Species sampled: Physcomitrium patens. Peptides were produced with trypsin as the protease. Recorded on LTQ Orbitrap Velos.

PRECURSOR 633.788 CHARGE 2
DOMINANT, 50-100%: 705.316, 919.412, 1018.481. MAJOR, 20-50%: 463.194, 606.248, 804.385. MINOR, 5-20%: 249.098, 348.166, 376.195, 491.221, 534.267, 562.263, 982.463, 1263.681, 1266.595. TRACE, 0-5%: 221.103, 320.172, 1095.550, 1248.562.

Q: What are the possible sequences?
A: (-17.03)-QHVDVVDDNSR (prob. 99%)

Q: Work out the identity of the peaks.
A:
- 221.10: a2
- 249.10: b2
- 320.17: a3
- 348.17: b3
- 376.20: y3
- 463.19: b4
- 491.22: y4
- 534.27: a5
- 562.26: b5
- 606.25: y5
- 705.32: y6
- 804.39: y7
- 919.41: y8
- 1018.48: y9

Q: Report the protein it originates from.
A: Bet v I/Major latex protein domain-containing protein (LOC112288361, A9RIG6), residues 110 to 120.

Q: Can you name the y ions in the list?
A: y3, y4, y5, y6, y7, y8 and y9.

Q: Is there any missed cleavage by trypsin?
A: There are none.